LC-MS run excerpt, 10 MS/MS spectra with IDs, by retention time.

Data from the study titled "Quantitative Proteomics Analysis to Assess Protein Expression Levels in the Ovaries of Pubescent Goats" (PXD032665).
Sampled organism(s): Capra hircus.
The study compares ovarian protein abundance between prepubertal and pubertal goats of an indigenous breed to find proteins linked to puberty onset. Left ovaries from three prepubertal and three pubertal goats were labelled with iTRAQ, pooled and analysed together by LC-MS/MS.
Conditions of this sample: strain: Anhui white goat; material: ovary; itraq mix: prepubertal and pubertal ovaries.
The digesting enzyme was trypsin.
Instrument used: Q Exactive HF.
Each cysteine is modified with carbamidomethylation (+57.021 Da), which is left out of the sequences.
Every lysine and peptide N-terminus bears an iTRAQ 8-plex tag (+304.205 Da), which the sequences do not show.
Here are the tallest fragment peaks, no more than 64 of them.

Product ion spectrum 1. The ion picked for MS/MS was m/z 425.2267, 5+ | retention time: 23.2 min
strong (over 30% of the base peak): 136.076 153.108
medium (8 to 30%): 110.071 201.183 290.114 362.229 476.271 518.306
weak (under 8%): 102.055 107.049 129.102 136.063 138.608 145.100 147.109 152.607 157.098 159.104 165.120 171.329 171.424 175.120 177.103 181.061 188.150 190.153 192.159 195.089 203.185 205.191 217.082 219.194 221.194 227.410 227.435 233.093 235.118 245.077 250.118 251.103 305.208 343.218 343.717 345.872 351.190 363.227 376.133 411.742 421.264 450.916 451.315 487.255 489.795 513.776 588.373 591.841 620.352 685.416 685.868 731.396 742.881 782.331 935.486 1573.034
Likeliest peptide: GNYDEGFGHRPHK (0.99)
Precursor error: +0.3 ppm
Fragment assignments: {"136.076": "immonium Y", "110.071": "immonium H", "362.229": "b1", "518.306": "y6 2+", "476.271": "b2", "102.055": "immonium E", "620.352": "y8 2+", "685.416": "y3", "451.315": "y1", "489.795": "y5 2+", "421.264": "y4 2+", "591.841": "y7 2+", "305.208": "intact tag", "345.872": "y6 3+", "588.373": "y2", "343.218": "y3 2+"}

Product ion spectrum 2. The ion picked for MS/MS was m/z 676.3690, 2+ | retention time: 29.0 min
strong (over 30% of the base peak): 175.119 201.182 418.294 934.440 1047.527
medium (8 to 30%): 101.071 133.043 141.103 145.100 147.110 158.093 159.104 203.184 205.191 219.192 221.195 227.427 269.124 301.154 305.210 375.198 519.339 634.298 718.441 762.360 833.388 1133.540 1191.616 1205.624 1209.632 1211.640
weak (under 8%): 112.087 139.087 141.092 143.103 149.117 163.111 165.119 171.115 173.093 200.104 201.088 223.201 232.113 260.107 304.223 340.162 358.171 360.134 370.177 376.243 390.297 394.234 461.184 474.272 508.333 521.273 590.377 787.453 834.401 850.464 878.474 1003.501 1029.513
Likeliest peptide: LTAQCVAER (0.99)
Precursor error: +0.2 ppm
Fragment assignments: {"934.440": "y8", "175.119": "y1", "418.294": "b1", "833.388": "y7", "305.210": "intact tag", "762.360": "y6", "133.043": "immonium C(cam)", "158.093": "y1-NH3", "519.339": "b2", "375.198": "y3", "101.071": "immonium Q", "718.441": "b4", "634.298": "y5", "112.087": "immonium R-NH3", "461.184": "int. TAQC", "474.272": "y4", "878.474": "b5", "358.171": "y3-NH3", "390.297": "a1", "590.377": "b3", "360.134": "int. AQC"}

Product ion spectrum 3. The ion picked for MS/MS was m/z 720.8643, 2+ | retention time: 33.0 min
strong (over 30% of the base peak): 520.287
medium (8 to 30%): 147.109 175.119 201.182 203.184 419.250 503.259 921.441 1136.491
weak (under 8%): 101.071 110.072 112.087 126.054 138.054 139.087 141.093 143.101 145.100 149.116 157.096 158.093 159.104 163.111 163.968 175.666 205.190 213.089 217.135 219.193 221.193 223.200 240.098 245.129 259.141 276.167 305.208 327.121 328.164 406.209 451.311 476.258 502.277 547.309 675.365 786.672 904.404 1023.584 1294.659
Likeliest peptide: NQQMDPFTR (0.98)
Precursor error: +0.4 ppm
Source protein: RNA polymerase-associated protein RTF1 homolog (RTF1, A0A452EWD9)
Location: 592-600
Species: Capra hircus
Fragment assignments: {"520.287": "y4", "175.119": "y1", "419.250": "b1", "503.259": "y4-NH3", "921.441": "b5", "904.404": "b5-NH3", "259.141": "y2-NH3", "547.309": "b2", "217.135": "int. PF-CO", "245.129": "int. PF", "675.365": "b3", "112.087": "immonium R-NH3", "158.093": "y1-NH3", "502.277": "y4-H2O", "276.167": "y2", "406.209": "y3-NH3", "101.071": "immonium Q"}

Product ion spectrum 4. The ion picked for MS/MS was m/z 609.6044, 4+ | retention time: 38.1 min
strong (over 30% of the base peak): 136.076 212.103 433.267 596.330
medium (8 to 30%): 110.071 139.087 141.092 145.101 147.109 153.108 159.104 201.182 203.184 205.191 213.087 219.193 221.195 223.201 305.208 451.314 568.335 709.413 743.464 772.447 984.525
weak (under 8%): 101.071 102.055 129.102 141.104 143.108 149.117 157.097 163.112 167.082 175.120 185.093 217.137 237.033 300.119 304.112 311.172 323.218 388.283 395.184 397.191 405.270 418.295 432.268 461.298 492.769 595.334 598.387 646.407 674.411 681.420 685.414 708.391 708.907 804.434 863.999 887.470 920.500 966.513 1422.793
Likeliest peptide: QYLPNVKPDSSFK (0.99)
Precursor error: -4.2 ppm
Fragment assignments: {"433.267": "b1", "596.330": "b2", "136.076": "immonium Y", "212.103": "int. PN", "451.314": "y1", "984.525": "y6", "305.208": "intact tag", "709.413": "b3", "568.335": "a2", "743.464": "int. PNVK", "772.447": "y4", "213.087": "int. PD", "405.270": "a1", "598.387": "y2", "920.500": "b5", "681.420": "a3", "101.071": "immonium Q", "887.470": "y5", "863.999": "y10 2+", "492.769": "y6 2+", "685.414": "y3", "300.119": "int. PDS", "966.513": "y6-H2O", "708.907": "y7 2+"}

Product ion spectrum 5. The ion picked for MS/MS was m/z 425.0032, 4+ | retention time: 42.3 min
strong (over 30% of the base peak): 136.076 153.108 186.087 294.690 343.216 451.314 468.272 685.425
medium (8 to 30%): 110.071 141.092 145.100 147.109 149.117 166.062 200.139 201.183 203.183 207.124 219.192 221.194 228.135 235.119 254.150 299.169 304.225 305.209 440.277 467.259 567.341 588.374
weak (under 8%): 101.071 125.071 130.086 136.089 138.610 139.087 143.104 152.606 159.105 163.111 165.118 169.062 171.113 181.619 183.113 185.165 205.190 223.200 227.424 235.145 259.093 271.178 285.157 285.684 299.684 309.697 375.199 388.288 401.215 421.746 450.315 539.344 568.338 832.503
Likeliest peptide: YVANIFPHK (0.98)
Precursor error: -5.0 ppm
Fragment assignments: {"468.272": "b1", "136.076": "immonium Y", "451.314": "y1", "294.690": "y2 2+", "186.087": "int. AN", "685.425": "y3", "343.216": "y3 2+", "200.139": "int. NI-CO", "110.071": "immonium H", "305.209": "intact tag", "588.374": "y2", "440.277": "a1", "235.119": "int. PH", "567.341": "b2", "228.135": "int. NI", "299.169": "int. ANI", "207.124": "int. PH-CO", "171.113": "int. VA", "375.199": "int. NIF", "539.344": "a2"}

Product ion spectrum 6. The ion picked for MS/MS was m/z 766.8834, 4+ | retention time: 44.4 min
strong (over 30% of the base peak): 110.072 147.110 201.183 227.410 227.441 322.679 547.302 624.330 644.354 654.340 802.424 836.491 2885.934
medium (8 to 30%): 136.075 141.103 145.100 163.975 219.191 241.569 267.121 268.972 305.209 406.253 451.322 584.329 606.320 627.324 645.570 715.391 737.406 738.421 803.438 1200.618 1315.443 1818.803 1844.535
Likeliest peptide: TMSIVSYNHLGNNDGQNLSAPPQFR (0.90)
Precursor error: -3.1 ppm
Source protein: Inositol-3-phosphate synthase 1 (ISYNA1, A0A452FRH9)
Location: 326-350
Species: Capra hircus
Fragment assignments: {"802.424": "y7", "644.354": "y5", "110.072": "immonium H", "624.330": "b3", "322.679": "y5 2+", "547.302": "y4", "836.491": "b5", "1200.618": "b8", "715.391": "y6", "606.320": "b3-H2O", "627.324": "y5-NH3", "737.406": "b4", "136.075": "immonium Y", "406.253": "b1"}

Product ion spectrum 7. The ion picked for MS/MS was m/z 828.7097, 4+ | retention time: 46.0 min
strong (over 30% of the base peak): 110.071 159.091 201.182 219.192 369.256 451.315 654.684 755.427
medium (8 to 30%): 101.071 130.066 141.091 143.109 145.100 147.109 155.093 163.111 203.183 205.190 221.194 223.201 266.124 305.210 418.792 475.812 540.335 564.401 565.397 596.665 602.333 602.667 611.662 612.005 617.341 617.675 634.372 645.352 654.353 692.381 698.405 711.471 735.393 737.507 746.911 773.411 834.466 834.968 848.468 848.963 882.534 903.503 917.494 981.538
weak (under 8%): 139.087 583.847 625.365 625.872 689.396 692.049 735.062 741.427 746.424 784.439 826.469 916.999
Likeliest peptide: KVNESTQNWHQLENIGNFIK (0.99)
Precursor error: -2.8 ppm
Source protein: Calponin (CNN1, A0A8C2R1S3)
Location: 181-200
Species: Capra hircus
Fragment assignments: {"110.071": "immonium H", "755.427": "b8 2+", "451.315": "y1", "159.091": "immonium W", "369.256": "b1 2+", "848.963": "b9 2+ M+1", "698.405": "b7 2+", "564.401": "y2", "848.468": "b9 2+", "540.335": "b4 2+", "882.534": "y5", "305.210": "intact tag", "654.353": "b11 3+", "475.812": "b3 2+", "418.792": "b2 2+", "266.124": "int. HQ", "692.381": "b12 3+ M+1", "611.662": "b10 3+", "737.507": "b1", "101.071": "immonium Q", "711.471": "y3", "634.372": "b6 2+", "746.911": "b8-NH3 2+", "917.494": "b10 2+ M+1", "625.872": "b6-NH3 2+", "625.365": "b6-H2O 2+", "692.049": "b12 3+", "689.396": "b7-H2O 2+", "735.062": "b13 3+", "746.424": "b8-H2O 2+", "583.847": "b5 2+", "916.999": "b10 2+"}

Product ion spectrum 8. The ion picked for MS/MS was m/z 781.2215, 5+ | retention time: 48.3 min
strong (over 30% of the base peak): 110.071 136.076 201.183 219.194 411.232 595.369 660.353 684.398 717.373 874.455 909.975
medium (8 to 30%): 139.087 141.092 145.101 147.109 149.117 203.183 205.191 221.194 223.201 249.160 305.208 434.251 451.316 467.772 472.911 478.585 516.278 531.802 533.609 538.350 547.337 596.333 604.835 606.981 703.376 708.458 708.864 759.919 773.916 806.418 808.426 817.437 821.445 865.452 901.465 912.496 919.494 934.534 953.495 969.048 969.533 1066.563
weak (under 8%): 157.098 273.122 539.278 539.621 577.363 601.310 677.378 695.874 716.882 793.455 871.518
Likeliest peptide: ELHHLQEQNLSNAFLDKEEFYIGSK (0.99)
Precursor error: -1.7 ppm
Fragment assignments: {"595.369": "y3", "717.373": "b9 2+", "136.076": "immonium Y", "660.353": "b8 2+", "909.975": "b13 2+", "874.455": "b12 2+", "411.232": "b4 2+", "684.398": "b3", "110.071": "immonium H", "773.916": "b10 2+", "434.251": "b1", "451.316": "y1", "531.802": "b6 2+", "596.333": "b7 2+", "538.350": "y2", "467.772": "b5 2+", "808.426": "b11-H2O 2+", "606.981": "b13 3+", "547.337": "b2", "708.458": "y4", "821.445": "b4", "934.534": "b5", "708.864": "b9-NH3 2+", "478.585": "b9 3+", "817.437": "b11 2+", "865.452": "b12-H2O 2+", "901.465": "b13-NH3 2+", "806.418": "int. DKEE", "969.048": "y11 2+", "912.496": "y10 2+", "516.278": "b10 3+", "677.378": "int. DKE", "577.363": "y3-H2O", "871.518": "y5", "793.455": "a4"}

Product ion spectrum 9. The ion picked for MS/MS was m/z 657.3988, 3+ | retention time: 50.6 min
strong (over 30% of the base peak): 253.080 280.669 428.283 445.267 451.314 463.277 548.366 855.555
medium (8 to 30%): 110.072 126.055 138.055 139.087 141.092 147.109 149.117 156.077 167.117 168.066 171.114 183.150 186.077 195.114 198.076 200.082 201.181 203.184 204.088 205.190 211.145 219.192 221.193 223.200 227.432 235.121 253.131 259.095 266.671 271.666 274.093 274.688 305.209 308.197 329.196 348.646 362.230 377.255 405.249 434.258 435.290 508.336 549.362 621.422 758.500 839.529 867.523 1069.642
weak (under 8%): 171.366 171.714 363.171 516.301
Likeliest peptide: GTPPPIFTPPLPK (0.99)
Precursor error: -5.9 ppm
Fragment assignments: {"548.366": "y2", "463.277": "b2", "428.283": "y5 2+", "445.267": "b2-H2O", "451.314": "y1", "855.555": "y5", "758.500": "y4", "867.523": "b6", "274.688": "y2 2+", "362.230": "b1", "405.249": "int. PPPI", "305.209": "intact tag"}

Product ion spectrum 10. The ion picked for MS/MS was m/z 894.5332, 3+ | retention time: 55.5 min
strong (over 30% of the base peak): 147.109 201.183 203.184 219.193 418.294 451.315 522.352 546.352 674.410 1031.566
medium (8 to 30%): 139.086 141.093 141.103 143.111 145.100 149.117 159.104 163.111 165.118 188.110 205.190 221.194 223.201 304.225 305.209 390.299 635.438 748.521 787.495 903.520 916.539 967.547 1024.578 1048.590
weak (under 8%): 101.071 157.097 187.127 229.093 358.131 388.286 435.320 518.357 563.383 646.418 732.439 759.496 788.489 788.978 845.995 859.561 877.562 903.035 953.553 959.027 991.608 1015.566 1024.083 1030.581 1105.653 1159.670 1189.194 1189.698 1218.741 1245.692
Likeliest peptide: LQQLEDKLNNELLAK (0.99)
Precursor error: -4.2 ppm
Fragment assignments: {"418.294": "b1", "451.315": "y1", "522.352": "y2", "546.352": "b2", "1031.566": "b6", "674.410": "b3", "635.438": "y3", "787.495": "b4", "916.539": "b5", "390.299": "a1", "748.521": "y4", "967.547": "b11 2+", "1024.578": "b12 2+ M+1", "1105.653": "y7", "101.071": "immonium Q", "732.439": "b7 2+", "518.357": "a2", "646.418": "a3", "991.608": "y6", "903.035": "b10 2+", "1024.083": "b12 2+", "845.995": "b9 2+", "1218.741": "y8", "859.561": "y5-H2O", "877.562": "y5", "759.496": "a4", "959.027": "b11-NH3 2+", "788.978": "b8 2+", "1015.566": "b12-NH3 2+"}